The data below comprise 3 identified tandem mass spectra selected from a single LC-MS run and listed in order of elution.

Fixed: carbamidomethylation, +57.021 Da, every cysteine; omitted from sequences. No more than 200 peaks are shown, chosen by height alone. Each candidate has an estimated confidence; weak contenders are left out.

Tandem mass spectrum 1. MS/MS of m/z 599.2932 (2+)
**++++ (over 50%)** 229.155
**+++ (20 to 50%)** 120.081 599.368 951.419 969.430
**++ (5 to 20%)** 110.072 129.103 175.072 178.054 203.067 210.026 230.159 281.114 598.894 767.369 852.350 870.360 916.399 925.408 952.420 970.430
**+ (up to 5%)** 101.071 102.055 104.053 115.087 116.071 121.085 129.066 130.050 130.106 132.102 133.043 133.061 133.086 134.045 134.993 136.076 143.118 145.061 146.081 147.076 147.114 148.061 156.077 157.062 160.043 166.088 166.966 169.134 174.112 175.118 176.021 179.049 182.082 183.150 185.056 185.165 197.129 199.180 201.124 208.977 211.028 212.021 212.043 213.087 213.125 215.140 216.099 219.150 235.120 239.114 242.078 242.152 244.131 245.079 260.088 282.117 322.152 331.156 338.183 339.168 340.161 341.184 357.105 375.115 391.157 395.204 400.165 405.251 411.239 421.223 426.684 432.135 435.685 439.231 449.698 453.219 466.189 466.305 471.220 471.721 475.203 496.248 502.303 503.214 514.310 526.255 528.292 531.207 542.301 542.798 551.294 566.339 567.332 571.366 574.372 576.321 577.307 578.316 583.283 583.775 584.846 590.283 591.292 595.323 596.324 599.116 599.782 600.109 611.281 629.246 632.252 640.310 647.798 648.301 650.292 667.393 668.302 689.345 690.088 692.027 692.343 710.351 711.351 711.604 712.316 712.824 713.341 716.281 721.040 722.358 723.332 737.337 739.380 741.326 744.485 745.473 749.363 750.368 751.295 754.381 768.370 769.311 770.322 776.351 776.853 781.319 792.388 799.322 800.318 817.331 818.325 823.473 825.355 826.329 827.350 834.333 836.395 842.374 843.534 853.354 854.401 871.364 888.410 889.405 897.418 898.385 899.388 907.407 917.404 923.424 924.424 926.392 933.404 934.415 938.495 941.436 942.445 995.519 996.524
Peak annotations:
m/z 110.07: imm. H
m/z 132.10: y1
m/z 145.06: internal SG
m/z 169.13: internal VP-CO
m/z 175.07: a2
m/z 185.06: b2-H2O
m/z 197.13: internal VP
m/z 201.12: internal VT
m/z 203.07: b2
m/z 229.16: y2
m/z 230.16: y2 M+1
m/z 239.11: internal TH
m/z 242.08: b3-H2O
m/z 260.09: b3
m/z 322.15: internal THT-H2O
m/z 338.18: internal VTH
m/z 340.16: internal THT
m/z 357.11: b4-H2O
m/z 375.12: b4
m/z 395.20: internal GVTH
m/z 432.14: b5
m/z 435.69: b9²⁺
m/z 439.23: internal VTHT
m/z 503.21: a6
m/z 531.21: b6
m/z 590.28: prec-H2O²⁺
m/z 632.25: b7
m/z 751.30: b8-H2O
m/z 769.31: b8
m/z 823.47: y8
m/z 852.35: b9-H2O
m/z 853.35: b9-H2O M+1
m/z 870.36: b9
m/z 871.36: b9 M+1
m/z 938.50: y9
m/z 941.44: a10
m/z 942.45: a10 M+1
m/z 951.42: b10-H2O
m/z 952.42: b10-H2O M+1
m/z 969.43: b10
m/z 970.43: b10 M+1
m/z 995.52: y10
m/z 996.52: y10 M+1
Potential peptides:
#1 DSGDGVTHTVPI, 0.99
Chemical formula: C50H80N14O20 | Monoisotopic mass: 1196.5673 Da | Precursor error: +3.8 ppm

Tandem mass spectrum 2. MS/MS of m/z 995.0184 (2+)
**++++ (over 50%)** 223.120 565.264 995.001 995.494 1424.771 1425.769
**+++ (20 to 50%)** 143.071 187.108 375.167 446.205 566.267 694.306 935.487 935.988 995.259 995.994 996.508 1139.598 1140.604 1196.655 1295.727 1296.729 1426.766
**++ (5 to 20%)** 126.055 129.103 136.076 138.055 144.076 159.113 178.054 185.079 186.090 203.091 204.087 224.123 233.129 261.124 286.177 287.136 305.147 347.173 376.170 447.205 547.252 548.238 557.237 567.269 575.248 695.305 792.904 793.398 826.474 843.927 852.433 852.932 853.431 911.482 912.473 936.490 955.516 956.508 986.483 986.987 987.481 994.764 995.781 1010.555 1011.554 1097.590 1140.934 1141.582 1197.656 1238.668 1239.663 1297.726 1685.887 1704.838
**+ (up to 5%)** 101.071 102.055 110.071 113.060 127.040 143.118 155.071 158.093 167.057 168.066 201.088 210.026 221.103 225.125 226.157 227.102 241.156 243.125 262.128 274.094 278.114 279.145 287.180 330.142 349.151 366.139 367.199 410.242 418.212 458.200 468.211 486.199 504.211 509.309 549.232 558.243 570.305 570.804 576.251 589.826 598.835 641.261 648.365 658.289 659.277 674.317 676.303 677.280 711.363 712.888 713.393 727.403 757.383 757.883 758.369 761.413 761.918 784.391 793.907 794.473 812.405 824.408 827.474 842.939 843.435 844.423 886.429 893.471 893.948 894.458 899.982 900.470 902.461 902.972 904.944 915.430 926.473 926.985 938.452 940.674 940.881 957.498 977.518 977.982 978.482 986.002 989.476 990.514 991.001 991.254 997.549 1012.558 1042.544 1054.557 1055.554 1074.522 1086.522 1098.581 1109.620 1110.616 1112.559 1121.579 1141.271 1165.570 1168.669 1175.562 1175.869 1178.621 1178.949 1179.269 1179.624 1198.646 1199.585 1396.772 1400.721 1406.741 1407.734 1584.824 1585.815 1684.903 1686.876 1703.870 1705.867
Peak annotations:
m/z 102.06: y1-H2O
m/z 136.08: imm. Y
m/z 159.11: a2
m/z 187.11: b2
m/z 226.16: internal PK
m/z 227.10: internal EP
m/z 233.13: internal PY-CO
m/z 261.12: internal PY
m/z 262.13: internal PY M+1
m/z 278.11: internal YN
m/z 286.18: b3
m/z 287.14: y3-H2O
m/z 287.18: b3 M+1
m/z 305.15: y3
m/z 349.15: internal YNA
m/z 375.17: internal PYN
m/z 376.17: internal PYN M+1
m/z 410.24: internal PSPK
m/z 446.21: internal PYNA
m/z 447.21: internal PYNA M+1
m/z 468.21: y4
m/z 504.21: internal EPYN
m/z 509.31: internal PSPKV
m/z 547.25: y5-H2O
m/z 548.24: y5-NH3
m/z 565.26: y5
m/z 566.27: y5 M+1
m/z 567.27: y5 M+2
m/z 589.83: b12-H2O²⁺
m/z 598.84: b12²⁺
m/z 648.37: b13²⁺
m/z 676.30: y6-H2O
m/z 677.28: y6-NH3
m/z 694.31: y6
m/z 695.31: y6 M+1
m/z 712.89: b14²⁺
m/z 713.39: b14²⁺ M+1
m/z 761.41: b15²⁺
m/z 761.92: b15²⁺ M+1
m/z 794.47: b8
m/z 842.94: b16²⁺
m/z 843.44: b16²⁺ M+1
m/z 843.93: y16-NH3²⁺
m/z 844.42: y16-NH3²⁺ M+1
m/z 852.43: y16²⁺
m/z 852.93: y16²⁺ M+1
m/z 853.43: y16²⁺ M+2
m/z 926.47: b18-H2O²⁺
m/z 935.49: b18²⁺
m/z 935.99: b18²⁺ M+1
m/z 936.49: b18²⁺ M+2
m/z 986.00: prec-H2O²⁺
m/z 1097.59: b11
m/z 1168.67: a12
m/z 1179.62: b12-NH3
m/z 1196.66: b12
m/z 1197.66: b12 M+1
m/z 1295.73: b13
m/z 1296.73: b13 M+1
m/z 1297.73: b13 M+2
m/z 1396.77: a14
m/z 1424.77: b14
m/z 1425.77: b14 M+1
m/z 1426.77: b14 M+2
m/z 1703.87: y16
Potential peptides:
#1 SVVPSPKVSDTVVEPYNAT, 0.99
Chemical formula: C88H141N21O31 | Monoisotopic mass: 1988.0102 Da | Precursor error: +6.0 ppm

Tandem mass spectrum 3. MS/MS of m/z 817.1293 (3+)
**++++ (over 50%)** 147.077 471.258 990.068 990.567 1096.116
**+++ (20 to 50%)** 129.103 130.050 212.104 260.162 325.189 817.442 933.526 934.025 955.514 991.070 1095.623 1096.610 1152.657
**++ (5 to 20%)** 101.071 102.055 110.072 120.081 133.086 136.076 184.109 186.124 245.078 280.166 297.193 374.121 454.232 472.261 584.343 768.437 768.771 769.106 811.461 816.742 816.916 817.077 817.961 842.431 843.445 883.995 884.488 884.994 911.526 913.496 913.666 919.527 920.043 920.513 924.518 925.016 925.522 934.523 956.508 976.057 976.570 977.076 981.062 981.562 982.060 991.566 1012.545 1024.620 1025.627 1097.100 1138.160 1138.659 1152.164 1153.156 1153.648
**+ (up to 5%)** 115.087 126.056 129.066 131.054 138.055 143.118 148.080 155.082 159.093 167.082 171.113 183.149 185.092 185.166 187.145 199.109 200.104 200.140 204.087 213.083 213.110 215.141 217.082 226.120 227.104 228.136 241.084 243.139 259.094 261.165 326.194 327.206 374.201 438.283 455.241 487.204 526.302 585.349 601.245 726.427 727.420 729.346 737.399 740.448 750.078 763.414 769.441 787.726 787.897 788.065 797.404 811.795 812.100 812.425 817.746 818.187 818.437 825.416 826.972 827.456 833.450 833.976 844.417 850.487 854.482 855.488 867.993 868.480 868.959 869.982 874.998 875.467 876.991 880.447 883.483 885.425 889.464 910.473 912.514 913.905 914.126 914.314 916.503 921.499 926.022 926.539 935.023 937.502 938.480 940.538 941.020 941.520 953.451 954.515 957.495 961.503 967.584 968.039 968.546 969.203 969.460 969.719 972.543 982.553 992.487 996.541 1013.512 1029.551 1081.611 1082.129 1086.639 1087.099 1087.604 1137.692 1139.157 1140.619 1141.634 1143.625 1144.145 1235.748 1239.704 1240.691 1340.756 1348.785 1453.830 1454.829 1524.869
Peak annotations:
m/z 101.07: imm. Q
m/z 102.06: imm. E
m/z 129.07: y1-H2O
m/z 130.05: y1-NH3
m/z 131.05: y1-NH3 M+1
m/z 143.12: internal LG-CO
m/z 147.08: y1
m/z 148.08: y1 M+1
m/z 171.11: internal LG
m/z 184.11: internal PN-CO
m/z 186.12: internal GK
m/z 187.15: internal TI-CO
m/z 200.10: internal AQ
m/z 200.14: internal LN-CO
m/z 212.10: internal PN
m/z 213.11: internal PN M+1
m/z 215.14: internal TI
m/z 217.08: a2
m/z 228.14: internal LN
m/z 241.08: internal EE-H2O
m/z 243.14: y2-NH3
m/z 245.08: b2
m/z 259.09: internal EE
m/z 260.16: y2
m/z 261.17: y2 M+1
m/z 325.19: internal LPN
m/z 326.19: internal LPN M+1
m/z 327.21: internal GGVL
m/z 374.12: b3
m/z 374.20: y3
m/z 454.23: y4-NH3
m/z 471.26: y4
m/z 472.26: y4 M+1
m/z 487.20: b4
m/z 584.34: y5
m/z 585.35: y5 M+1
m/z 601.25: b5
m/z 727.42: b13²⁺
m/z 729.35: b6
m/z 811.46: prec-NH3³⁺
m/z 811.80: prec-NH3³⁺ M+1
m/z 825.42: b7-NH3
m/z 826.97: b15²⁺
m/z 842.43: b7
m/z 855.49: b16²⁺
m/z 875.00: b17-H2O²⁺
m/z 875.47: b17-NH3²⁺
m/z 884.00: b17²⁺
m/z 924.52: b18-H2O²⁺
m/z 925.02: b18-NH3²⁺
m/z 925.52: b18-NH3²⁺ M+1
m/z 926.02: b18-NH3²⁺ M+2
m/z 933.53: b18²⁺
m/z 934.03: b18²⁺ M+1
m/z 934.52: b18²⁺ M+2
m/z 935.02: b18²⁺ M+3
m/z 937.50: b8-H2O
m/z 938.48: b8-NH3
m/z 955.51: b8
m/z 981.06: b19-H2O²⁺
m/z 981.56: b19-NH3²⁺
m/z 982.06: b19-NH3²⁺ M+1
m/z 990.07: b19²⁺
m/z 990.57: b19²⁺ M+1
m/z 991.07: b19²⁺ M+2
m/z 991.57: b19²⁺ M+3
m/z 996.54: y10
m/z 1012.55: b9
m/z 1087.10: b21-NH3²⁺
m/z 1087.60: b21-NH3²⁺ M+1
m/z 1095.62: b21²⁺
m/z 1096.12: b21²⁺ M+1
m/z 1096.61: b21²⁺ M+2
m/z 1140.62: b10
m/z 1152.16: b22²⁺
m/z 1152.66: b22²⁺ M+1
m/z 1153.16: b22²⁺ M+2
m/z 1153.65: b22²⁺ M+3
m/z 1239.70: b11
m/z 1340.76: b12
m/z 1453.83: b13
m/z 1454.83: b13 M+1
m/z 1524.87: b14
Potential peptides:
#1 DEELNKLLGKVTIAQGGVLPNIQ, 0.99
Chemical formula: C108H185N29O35 | Monoisotopic mass: 2448.3588 Da | Precursor error: +3.0 ppm

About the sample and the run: Material from Homo sapiens was analysed. Lysates: urea lysis, methanol/chloroform peptide extraction; supernatants acidified. Reduction/alkylation, Oasis HLB SPE. Nano-LC C18 (Poroshell 50 cm), 95 min gradient, Orbitrap Exploris 480 DDA, stepped HCD. No protease was added before measurement. The peptides were measured on Orbitrap Exploris 480.